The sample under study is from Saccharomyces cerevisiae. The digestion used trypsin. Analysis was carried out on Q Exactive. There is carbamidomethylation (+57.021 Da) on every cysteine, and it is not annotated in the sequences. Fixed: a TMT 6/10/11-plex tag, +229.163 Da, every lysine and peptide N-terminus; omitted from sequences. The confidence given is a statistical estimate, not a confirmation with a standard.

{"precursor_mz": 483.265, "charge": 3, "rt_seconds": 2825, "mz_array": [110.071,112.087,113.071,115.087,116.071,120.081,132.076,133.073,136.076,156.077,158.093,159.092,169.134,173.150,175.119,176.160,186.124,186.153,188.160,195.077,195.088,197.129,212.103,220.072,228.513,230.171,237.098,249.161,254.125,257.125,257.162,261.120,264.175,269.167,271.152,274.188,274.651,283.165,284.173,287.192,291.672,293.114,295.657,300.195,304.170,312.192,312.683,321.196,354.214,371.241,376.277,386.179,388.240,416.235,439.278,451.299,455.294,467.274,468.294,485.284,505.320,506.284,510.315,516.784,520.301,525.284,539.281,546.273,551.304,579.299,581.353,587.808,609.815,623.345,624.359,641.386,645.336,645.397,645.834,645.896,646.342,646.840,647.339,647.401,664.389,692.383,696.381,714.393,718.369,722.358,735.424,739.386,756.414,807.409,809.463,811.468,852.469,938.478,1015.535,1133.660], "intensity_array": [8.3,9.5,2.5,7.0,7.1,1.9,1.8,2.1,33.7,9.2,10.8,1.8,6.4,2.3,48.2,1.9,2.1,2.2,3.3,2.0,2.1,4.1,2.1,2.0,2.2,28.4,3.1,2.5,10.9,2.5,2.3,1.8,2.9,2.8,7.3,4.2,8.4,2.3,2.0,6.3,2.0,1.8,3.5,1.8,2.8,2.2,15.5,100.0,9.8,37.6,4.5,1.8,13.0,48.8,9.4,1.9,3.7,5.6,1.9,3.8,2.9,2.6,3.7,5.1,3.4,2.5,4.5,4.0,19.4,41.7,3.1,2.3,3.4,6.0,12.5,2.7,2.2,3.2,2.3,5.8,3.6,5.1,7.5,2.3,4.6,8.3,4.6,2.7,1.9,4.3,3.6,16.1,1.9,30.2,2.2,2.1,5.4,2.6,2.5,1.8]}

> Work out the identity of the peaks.
175.119	y1
274.188	y2
371.241	y3
186.124	y3^2
264.175	y4^2
641.386	y5
321.196	y5^2
756.414	y6
516.784	y8^2
287.192	b1
416.235	b2
579.299	b3
692.383	b4
807.409	b5
539.281	b7^2
587.808	b8^2
158.093	y1-NH3
257.162	y2-NH3
354.214	y3-NH3
510.315	y4-NH3
624.359	y5-NH3
312.683	y5-NH3^2
739.386	y6-NH3
852.469	y7-NH3
1015.535	y8-NH3
388.240	a2
551.304	a3
664.389	a4
169.134	internal PV-CO
197.129	internal PV
271.152	internal NR
293.114	internal EY
386.179	internal DNR
467.274	internal NRPV
112.087	imm(R-NH3)
136.076	imm(Y)
230.171	tag ion

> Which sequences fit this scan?
* GEYIDNRPVR (confidence 99%)

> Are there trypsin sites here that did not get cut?
Zero.

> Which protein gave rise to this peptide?
Nuclear localization sequence-binding protein (NSR1, P27476), residues 330 to 339.

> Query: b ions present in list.
b1, b2, b3, b4, b5, b7 and b8.

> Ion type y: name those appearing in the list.
y1, y2, y3, y4, y5, y6 and y8.